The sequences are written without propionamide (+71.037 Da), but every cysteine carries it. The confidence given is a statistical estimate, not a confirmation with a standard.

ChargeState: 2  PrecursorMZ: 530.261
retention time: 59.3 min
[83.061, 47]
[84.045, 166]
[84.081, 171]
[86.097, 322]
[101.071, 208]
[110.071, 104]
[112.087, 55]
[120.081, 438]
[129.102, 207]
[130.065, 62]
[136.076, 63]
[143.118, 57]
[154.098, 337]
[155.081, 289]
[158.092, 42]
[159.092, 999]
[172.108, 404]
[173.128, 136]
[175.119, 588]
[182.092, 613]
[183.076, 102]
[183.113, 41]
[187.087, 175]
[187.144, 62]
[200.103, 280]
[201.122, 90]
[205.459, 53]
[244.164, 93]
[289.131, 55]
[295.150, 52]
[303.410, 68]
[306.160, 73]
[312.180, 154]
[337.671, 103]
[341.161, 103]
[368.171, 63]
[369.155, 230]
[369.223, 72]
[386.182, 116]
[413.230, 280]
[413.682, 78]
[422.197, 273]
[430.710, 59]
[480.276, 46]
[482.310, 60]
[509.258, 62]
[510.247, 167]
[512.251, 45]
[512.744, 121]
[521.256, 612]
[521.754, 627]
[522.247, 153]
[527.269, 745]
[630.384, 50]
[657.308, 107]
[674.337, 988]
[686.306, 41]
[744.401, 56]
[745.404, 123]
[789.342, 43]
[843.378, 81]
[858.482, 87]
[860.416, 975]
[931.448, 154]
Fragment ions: 84.05: imm Q-NH3, 101.07: a1+, 110.07: imm H, 112.09: imm R-NH3, 120.08: imm F, 158.09: y1-NH3+, 159.09: imm W, 172.11: a2+, 175.12: y1+, 182.09: b2-H2O+, 183.08: b2-NH3+, 200.10: b2+, 295.15: y2-NH3+, 312.18: y2+, 337.67: y5++, 368.17: b3-H2O+, 369.16: b3-NH3+, 386.18: b3+, 413.23: y3+, 422.20: y6-NH3++, 430.71: y6++, 509.26: y4-H2O+, 510.25: y4-NH3+, 521.26: parent-H2O++, 521.75: parent-NH3++, 527.27: y4+, 657.31: y5-NH3+, 674.34: y5+, 843.38: y6-NH3+, 860.42: y6+, 931.45: y7+
Candidates:
1) QAWFNTHR: 0.99
Mods: none; Monoisotopic mass: 1058.5046 Da; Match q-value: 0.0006; Protein's organism: Homo sapiens; Neutral mass: 1058.507 Da; Specificity: one end was not made by the enzyme; Stretches of unproven order: none

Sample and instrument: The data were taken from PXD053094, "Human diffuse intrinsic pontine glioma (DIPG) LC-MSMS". Taxon: Homo sapiens. Conditions of this sample: material: anti-Flag immunoprecipitate from whole-cell lysate; extract: Flag affinity pull-down, SDS-PAGE gel bands. Protease for the digest: trypsin. Fragmentation by HCD; spectra measured on Q Exactive HF.